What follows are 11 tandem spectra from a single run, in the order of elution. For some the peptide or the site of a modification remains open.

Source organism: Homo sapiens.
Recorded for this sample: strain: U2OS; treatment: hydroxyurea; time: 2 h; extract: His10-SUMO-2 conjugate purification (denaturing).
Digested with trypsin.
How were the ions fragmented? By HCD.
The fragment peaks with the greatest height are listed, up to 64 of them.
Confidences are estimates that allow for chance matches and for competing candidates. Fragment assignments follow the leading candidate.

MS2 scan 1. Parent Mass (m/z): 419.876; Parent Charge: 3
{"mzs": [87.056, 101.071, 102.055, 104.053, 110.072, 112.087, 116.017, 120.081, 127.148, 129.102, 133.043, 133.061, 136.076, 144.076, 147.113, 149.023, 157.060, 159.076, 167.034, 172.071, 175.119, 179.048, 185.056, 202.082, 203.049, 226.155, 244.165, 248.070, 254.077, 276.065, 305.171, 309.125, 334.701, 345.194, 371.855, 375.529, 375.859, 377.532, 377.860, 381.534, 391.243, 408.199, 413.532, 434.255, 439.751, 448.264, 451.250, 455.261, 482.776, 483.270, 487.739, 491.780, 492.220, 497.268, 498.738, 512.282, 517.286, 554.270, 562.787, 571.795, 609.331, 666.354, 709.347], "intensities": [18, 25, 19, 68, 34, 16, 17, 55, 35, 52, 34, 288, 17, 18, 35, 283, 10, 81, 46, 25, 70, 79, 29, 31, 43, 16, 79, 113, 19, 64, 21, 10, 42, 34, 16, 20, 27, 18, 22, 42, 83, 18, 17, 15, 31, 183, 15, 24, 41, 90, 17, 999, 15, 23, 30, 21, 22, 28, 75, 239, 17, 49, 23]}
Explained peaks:
ion	m/z
y1 +R	175.119
y5++	334.701
y6++ +L	391.243
y7++ +N	448.264
y8++ +S	491.780
y9++ +C[Carbamidomethyl]	571.795
y9+++	381.534
b2 +N[Deamidated]C[Carbamidomethyl]	276.065
y3-NH3	451.250
y7-NH3++	439.751
y8-H2O++	482.776
y8-NH3++	483.270
y9-H2O++	562.787
a2	248.070
internal SN	202.082
immonium N	87.056
immonium H	110.072
immonium R-NH3	112.087
immonium C(cam)	133.043
Best match: N[Deamidated]C[Carbamidomethyl]SNLTVHRR
Confidence: 99%
Not ruled out: -
Elemental formula: C49H84N20O17S
Calculated monoisotopic mass: 1256.6044 Da
Stretches of unproven order: T6-R9

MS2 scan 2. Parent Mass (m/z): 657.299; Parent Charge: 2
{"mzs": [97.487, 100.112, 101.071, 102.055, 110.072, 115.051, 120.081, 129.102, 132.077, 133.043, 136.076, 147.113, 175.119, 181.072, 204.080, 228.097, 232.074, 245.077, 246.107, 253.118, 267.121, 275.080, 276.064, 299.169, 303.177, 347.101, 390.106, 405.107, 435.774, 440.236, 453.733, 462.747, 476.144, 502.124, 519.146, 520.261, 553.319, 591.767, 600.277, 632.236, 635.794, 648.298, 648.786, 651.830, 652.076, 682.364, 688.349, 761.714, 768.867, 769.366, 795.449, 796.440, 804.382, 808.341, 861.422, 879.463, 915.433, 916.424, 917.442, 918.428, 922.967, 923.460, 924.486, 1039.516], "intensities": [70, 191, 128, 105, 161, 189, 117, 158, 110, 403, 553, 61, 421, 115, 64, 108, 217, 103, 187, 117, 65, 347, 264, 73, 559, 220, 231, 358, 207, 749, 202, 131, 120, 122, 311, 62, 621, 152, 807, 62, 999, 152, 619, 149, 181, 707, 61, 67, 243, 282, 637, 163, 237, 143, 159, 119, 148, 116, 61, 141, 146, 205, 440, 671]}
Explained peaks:
ion	m/z
y1 +R	175.119
y2 +Q	303.177
y3 +H	440.236
y4 +L	553.319
y5 +E	682.364
y6 +L	795.449
y7 +E	924.486
y7++	462.747
y8 +D	1039.516
y8++	520.261
y9++ +C[Carbamidomethyl]	600.277
b1 +[Carbamyl]-A	115.051
b2 +C[Carbamidomethyl]	275.080
b3 +D	390.106
b4 +E	519.146
b5 +L	632.236
y9-NH3++	591.767
p-H2O++	648.298
p-NH3++	648.786
internal DE	245.077
internal C[Carbamidomethyl]D	276.064
internal C[Carbamidomethyl]DE	405.107
immonium Q	101.071
immonium E	102.055
immonium H	110.072
immonium C(cam)	133.043
Best match: [Carbamyl]-AC[Carbamidomethyl]DELELHQR
Confidence: 99%
Not ruled out: -
Elemental formula: C52H84N18O20S
Calculated monoisotopic mass: 1312.5830 Da
Stretches of unproven order: none

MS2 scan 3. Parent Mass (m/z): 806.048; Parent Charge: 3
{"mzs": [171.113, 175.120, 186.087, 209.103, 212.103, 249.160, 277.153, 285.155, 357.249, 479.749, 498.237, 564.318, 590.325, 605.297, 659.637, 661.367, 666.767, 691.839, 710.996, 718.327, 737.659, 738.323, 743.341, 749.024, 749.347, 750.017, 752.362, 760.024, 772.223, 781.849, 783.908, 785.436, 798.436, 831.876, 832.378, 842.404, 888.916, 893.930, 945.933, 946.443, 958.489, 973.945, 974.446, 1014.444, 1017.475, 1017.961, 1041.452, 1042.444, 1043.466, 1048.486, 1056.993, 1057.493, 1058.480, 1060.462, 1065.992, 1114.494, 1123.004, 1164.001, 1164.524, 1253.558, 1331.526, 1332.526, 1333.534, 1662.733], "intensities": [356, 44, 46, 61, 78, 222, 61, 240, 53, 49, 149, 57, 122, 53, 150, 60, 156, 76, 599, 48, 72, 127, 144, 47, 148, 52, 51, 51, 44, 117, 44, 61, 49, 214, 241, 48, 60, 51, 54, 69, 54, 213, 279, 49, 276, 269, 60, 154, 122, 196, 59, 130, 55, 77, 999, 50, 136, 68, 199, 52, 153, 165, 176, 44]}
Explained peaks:
ion	m/z
y4	498.237
y14	1662.733
y14++	831.876
y17++ +GNL	973.945
y18++ +S	1017.475
y19++ +P	1065.992
y19+++	710.996
y20++ +N	1123.004
b2 +VA	171.113
b3 +N	285.155
y19-H2O++	1056.993
y19-NH3++	1057.493
y20-NH3++	1114.494
y14++ iso1	832.378
y17++ iso1	974.446
Best match: VANPSGNLTETYVQDRGDGMYK at M+1
Confidence: 90%
Not ruled out: -
Elemental formula: C102H159N29O37S
Calculated monoisotopic mass: 2414.1172 Da
Stretches of unproven order: V1-A2, G6-L8, T9-D18, G19-K22

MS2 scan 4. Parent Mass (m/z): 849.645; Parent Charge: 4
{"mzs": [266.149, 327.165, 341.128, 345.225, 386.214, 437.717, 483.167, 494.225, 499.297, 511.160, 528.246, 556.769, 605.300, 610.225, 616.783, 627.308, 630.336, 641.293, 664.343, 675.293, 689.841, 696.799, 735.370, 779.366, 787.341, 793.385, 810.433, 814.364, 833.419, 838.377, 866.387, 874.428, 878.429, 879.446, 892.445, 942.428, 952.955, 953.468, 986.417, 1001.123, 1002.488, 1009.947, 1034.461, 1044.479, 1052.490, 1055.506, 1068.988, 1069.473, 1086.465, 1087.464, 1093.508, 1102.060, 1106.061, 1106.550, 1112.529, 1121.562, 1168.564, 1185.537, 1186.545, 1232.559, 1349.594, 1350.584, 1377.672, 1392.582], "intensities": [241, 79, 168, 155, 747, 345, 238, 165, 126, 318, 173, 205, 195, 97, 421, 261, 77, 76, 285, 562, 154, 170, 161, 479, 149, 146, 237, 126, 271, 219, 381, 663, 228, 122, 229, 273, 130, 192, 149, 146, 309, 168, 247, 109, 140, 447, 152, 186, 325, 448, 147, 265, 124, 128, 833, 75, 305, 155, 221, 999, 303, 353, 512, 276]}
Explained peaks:
ion	m/z
y3 +PNR	386.214
y4 +L	499.297
y5 +M	630.336
y7 +PM[Oxidation]	874.428
y7++	437.717
y8 +C[Carbamidomethyl]	1034.461
y10 +PT	1232.559
y10++	616.783
y11 +C[Carbamidomethyl]	1392.582
y11++	696.799
y18++	1009.947
b8	814.364
b9 +Q	942.428
b10 +L	1055.506
b11 +G	1112.529
b11++	556.769
b12++ +P	605.300
b14 +PA	1377.672
b20++	952.955
b21++ +V	1002.488
y7-CH4SO	810.433
y10-CH4SO	1168.564
b17-NH3++	793.385
internal PPA	266.149
internal PGAT	327.165
Best match: AGMAAHFQQLGPPAPGATSNVC[Carbamidomethyl]PTC[Carbamidomethyl]PM[Oxidation]MLPNR
Confidence: 85%
Not ruled out: AGMAAHFQQLGPPAPGATSNVC[Carbamidomethyl]PTC[Carbamidomethyl]PMM[Oxidation]LPNR 5%
Too few site-determining ions to place the modification firmly.
Elemental formula: C143H227N43O43S5
Calculated monoisotopic mass: 3394.5501 Da
Stretches of unproven order: A1-Q8, P13-A14, P15-N20, P23-T24, P26-M27, P30-R32

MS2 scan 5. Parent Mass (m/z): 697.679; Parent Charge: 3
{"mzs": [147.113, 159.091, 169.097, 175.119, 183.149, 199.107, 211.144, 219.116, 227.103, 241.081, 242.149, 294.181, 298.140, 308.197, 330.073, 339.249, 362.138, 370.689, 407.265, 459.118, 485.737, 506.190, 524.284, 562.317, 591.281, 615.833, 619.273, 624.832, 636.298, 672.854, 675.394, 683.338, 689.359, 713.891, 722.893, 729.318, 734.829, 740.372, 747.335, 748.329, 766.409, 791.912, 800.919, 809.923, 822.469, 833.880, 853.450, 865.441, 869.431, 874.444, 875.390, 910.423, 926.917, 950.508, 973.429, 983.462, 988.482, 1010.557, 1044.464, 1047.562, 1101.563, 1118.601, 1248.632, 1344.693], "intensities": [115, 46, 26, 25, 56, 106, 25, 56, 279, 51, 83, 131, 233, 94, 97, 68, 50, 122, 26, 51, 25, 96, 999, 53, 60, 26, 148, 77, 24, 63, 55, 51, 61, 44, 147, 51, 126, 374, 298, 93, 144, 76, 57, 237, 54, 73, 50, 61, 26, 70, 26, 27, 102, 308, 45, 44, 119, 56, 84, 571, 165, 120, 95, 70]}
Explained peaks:
ion	m/z
y1 +R	175.119
y6	740.372
y6++	370.689
y7 +L	853.450
y8 +P	950.508
y9 +P	1047.562
y9++	524.284
y10 +A	1118.601
y12 +PE	1344.693
y12++	672.854
y16++	865.441
b3 +M[Oxidation]VD	362.138
b5 +SG	506.190
b6 +I	619.273
b7 +Q	747.335
b9 +PE	973.429
b10 +A	1044.464
y10-NH3	1101.563
b3-CH4SO	298.140
b7-CH4SO	683.338
b7-H2O	729.318
a2	219.116
a6	591.281
internal AP	169.097
internal PL-CO	183.149
internal PE-CO	199.107
internal PL	211.144
internal PE	227.103
internal IQ	242.149
internal PPL	308.197
Best match: M[Oxidation]VDSGIQPEAPPLPAAYYR
Confidence: 99%
Not ruled out: -
Elemental formula: C94H143N23O29S
Calculated monoisotopic mass: 2090.0143 Da
Stretches of unproven order: M1-D3, S4-G5, P8-E9, P14-Y18

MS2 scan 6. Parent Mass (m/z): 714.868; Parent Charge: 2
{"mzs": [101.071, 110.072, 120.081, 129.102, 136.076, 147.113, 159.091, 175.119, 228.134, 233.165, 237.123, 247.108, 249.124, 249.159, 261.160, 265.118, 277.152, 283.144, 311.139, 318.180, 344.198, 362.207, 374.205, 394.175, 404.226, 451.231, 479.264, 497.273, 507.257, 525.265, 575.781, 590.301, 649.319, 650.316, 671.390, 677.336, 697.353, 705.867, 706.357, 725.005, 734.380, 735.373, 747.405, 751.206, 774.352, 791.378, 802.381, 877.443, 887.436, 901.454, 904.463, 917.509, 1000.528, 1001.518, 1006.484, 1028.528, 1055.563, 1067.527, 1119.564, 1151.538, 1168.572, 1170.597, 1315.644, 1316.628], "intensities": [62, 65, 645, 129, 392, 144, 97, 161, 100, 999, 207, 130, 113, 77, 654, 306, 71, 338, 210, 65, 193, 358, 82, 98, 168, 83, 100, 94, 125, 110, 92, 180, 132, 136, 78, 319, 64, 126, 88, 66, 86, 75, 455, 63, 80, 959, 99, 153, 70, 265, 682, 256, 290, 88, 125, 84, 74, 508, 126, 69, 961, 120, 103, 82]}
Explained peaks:
ion	m/z
y1 +R	175.119
y3 +TQ	404.226
y4 +W	590.301
y5 +S	677.336
y6 +N	791.378
y7 +I	904.463
y8 +Y	1067.527
y9 +T	1168.572
y10 +F	1315.644
b2 +IF	261.160
b3 +T	362.207
b4 +Y	525.265
y6-NH3	774.352
y7-NH3	887.436
y9-NH3	1151.538
y9-H2O++	575.781
y10-H2O++	649.319
b3-H2O	344.198
b4-H2O	507.257
b6-H2O	734.380
b6-NH3	735.373
a2	233.165
a4	497.273
p-H2O++	705.867
p-NH3++	706.357
internal IN	228.134
internal TY-CO	237.123
internal TY-H2O	247.108
internal FT	249.124
internal YI-CO	249.159
internal TY	265.118
internal YI	277.152
immonium Q	101.071
immonium F	120.081
immonium Y	136.076
immonium W	159.091
Best match: IFTYINSWTQR
Confidence: 99%
Not ruled out: -
Elemental formula: C67H97N17O18
Calculated monoisotopic mass: 1427.7197 Da
Stretches of unproven order: T9-Q10

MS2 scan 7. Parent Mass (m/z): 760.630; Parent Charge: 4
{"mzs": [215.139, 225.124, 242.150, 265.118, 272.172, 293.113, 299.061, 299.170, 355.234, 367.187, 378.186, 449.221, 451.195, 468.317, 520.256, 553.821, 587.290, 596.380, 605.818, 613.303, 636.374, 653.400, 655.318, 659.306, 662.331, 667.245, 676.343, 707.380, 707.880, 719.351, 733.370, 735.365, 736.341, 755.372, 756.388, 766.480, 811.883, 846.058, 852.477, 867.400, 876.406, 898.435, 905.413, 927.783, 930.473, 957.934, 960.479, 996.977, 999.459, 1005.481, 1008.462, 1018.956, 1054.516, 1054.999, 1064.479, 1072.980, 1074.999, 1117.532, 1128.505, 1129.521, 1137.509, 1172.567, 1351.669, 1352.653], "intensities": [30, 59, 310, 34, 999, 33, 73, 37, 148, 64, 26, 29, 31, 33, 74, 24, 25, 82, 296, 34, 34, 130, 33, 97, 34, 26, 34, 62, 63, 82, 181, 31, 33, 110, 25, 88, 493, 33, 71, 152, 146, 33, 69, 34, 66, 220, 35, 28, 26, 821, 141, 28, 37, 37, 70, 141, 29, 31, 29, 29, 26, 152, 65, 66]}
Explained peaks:
ion	m/z
y6	733.370
y6++	367.187
y8 +QV	960.479
y10 +PD	1172.567
y11++ +H	655.318
y14++ +PSE	811.883
y15++ +E	876.406
y16++ +Y	957.934
y17++ +T	1008.462
y18++ +E	1072.980
b2 +IQ	242.150
b3 +I	355.234
b4 +L	468.317
b5 +Q	596.380
b6 +G	653.400
b7 +L	766.480
y15-H2O++	867.400
y17-H2O++	999.459
y18-NH3++	1064.479
y19-NH3++	1128.505
b2-NH3	225.124
b6-NH3	636.374
internal LT	215.139
internal TY	265.118
internal YE	293.113
internal LQG	299.170
internal PSEH	451.195
Best match: IQILQGLQETYEPSEHPDQVPC[Carbamidomethyl]SLTR at M+1
Confidence: 90%
Not ruled out: -
Elemental formula: C131H208N36O45S
Calculated monoisotopic mass: 3037.4815 Da
Stretches of unproven order: I1-Q2, P13-E15, P17-D18, Q19-V20, P21-R26

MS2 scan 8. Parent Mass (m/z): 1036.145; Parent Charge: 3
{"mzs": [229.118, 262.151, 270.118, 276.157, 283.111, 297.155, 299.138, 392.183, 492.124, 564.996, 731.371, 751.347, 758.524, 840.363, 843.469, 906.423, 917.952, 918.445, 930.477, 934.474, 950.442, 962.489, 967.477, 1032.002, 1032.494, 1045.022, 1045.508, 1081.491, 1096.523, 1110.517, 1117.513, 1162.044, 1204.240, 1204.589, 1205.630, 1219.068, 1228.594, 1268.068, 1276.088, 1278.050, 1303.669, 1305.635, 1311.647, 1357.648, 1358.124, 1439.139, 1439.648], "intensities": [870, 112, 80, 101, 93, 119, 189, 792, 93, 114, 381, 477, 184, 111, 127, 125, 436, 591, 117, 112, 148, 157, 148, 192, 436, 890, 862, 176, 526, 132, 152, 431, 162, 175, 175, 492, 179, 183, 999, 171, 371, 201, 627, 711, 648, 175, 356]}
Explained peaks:
ion	m/z
y2 +EK	276.157
y8	930.477
y11 +PYL	1303.669
y16++	917.952
y17++ +V	967.477
y18++ +E	1032.002
y19++ +E	1096.523
y20++ +M	1162.044
y21++ +N	1219.068
y22++ +N	1276.088
y24++ +YY	1439.139
b2 +DI	229.118
b3 +Y	392.183
y24++ iso1	1439.648
Best match: DIYYNNMEEVC[Carbamidomethyl]GGEKPYLSPDILEEK at M+1
Confidence: 90%
Not ruled out: -
Elemental formula: C136H205N31O48S2
Calculated monoisotopic mass: 3104.3995 Da
Stretches of unproven order: D1-I2, C11-K15, P16-L18, S19-E24, E25-K26

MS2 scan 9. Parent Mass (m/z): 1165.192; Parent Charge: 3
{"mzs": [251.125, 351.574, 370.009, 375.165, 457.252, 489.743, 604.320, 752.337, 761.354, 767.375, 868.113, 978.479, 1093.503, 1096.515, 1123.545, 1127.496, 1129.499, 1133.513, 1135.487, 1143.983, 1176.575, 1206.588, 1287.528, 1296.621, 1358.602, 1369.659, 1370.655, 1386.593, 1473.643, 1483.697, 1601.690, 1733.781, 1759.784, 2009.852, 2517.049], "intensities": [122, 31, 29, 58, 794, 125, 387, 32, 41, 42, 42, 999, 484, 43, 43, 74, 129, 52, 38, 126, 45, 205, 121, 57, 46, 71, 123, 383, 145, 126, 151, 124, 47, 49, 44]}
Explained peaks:
ion	m/z
y4	457.252
y5 +F	604.320
y6 +Y	767.375
y8 +PN	978.479
y8++	489.743
y9 +D	1093.503
y10 +L	1206.588
y11 +Y	1369.659
y12 +N	1483.697
y14 +SY	1733.781
b9	1127.496
b10 +C[Carbamidomethyl]	1287.528
b11 +V	1386.593
b12 +S	1473.643
b13 +Q	1601.690
b17	2009.852
b19++ +NY	1143.983
a11	1358.602
internal PNY	375.165
y11 iso1	1370.655
Best match: SETFLDRDYC[Carbamidomethyl]VSQGTSYNYLDPNYFPANR at M+1
Confidence: 90%
Not ruled out: -
Elemental formula: C154H218N40O52S
Calculated monoisotopic mass: 3491.5364 Da
Stretches of unproven order: S1-Y9, G14-T15, S16-Y17, P22-N23, P26-R29

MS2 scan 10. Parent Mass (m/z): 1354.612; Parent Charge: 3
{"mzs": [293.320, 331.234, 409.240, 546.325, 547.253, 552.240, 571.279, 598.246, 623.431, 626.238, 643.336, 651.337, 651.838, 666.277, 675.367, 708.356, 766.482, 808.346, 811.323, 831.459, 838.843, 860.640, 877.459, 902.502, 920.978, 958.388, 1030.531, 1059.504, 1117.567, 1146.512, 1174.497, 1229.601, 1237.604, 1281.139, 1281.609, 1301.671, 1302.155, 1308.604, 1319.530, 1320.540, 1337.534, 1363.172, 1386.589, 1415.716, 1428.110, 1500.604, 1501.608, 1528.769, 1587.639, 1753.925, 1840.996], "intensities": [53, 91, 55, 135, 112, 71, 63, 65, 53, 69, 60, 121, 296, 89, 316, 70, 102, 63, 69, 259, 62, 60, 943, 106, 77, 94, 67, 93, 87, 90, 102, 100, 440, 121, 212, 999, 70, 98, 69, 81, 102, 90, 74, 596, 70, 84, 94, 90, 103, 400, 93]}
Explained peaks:
ion	m/z
y3 +ALK	331.234
y5 +SQ	546.325
y6 +E	675.367
y8 +GV	831.459
y9 +A	902.502
y11 +SQ	1117.567
y13 +PS	1301.671
y13++	651.337
y14 +N	1415.716
y14++	708.356
y15 +L	1528.769
y18 +PGA	1753.925
y18++	877.459
y19++ +S	920.978
y25++	1237.604
y26++ +S	1281.139
b5	626.238
b7 +QG	811.323
b8 +F	958.388
b11 +ESY	1337.534
b12 +Y	1500.604
b13 +S	1587.639
b11-H2O	1319.530
internal PSYAQ	547.253
y13++ iso1	651.838
b11-H2O iso1	1320.540
b12 iso1	1501.608
Best match: DSPYYQGFESYYSPSYAQSSPGALNPSSQAGVESQALK at M+1
Confidence: 60%
Not ruled out: DSPYYQGFESYYSPSYAQ[Deamidated]SSPGALNPSSQAGVESQALK 30%
Either deamidation, or the instrument picked a heavier isotope.

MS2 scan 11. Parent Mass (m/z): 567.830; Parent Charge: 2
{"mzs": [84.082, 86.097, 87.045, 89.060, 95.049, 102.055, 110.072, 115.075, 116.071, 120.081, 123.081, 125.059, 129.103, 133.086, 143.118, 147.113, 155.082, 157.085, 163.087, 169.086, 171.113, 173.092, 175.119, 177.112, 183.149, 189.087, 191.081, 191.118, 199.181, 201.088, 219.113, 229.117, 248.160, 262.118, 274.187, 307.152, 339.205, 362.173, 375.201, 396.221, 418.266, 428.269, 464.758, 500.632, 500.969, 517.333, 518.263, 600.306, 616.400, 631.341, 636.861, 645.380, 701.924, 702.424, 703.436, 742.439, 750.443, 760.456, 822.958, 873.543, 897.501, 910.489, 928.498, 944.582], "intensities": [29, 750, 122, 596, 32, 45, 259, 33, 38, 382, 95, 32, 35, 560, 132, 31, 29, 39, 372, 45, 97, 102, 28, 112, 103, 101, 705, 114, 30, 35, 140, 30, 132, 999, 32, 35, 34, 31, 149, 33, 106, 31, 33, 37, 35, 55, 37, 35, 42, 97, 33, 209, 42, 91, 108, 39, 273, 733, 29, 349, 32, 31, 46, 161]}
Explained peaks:
ion	m/z
y1 +K	147.113
y2 +T	248.160
y4 +AV	418.266
y5 +V	517.333
y6 +V	616.400
y7 +S	703.436
y8 +G	760.456
y9 +L	873.543
y10 +A	944.582
b1 +[Carbamyl]-F	191.081
b2 +A	262.118
b3 +L	375.201
y1-H2O	129.103
y8-H2O	742.439
y9-H2O++	428.269
a1	163.087
internal LG-CO	143.118
internal LG	171.113
immonium K-NH3	84.082
immonium L/I	86.097
immonium F	120.081
Best match: [Carbamyl]-FALGSVVAVTK
Confidence: 99%
Not ruled out: -
Elemental formula: C52H87N13O15
Calculated monoisotopic mass: 1133.6445 Da
Stretches of unproven order: A8-V9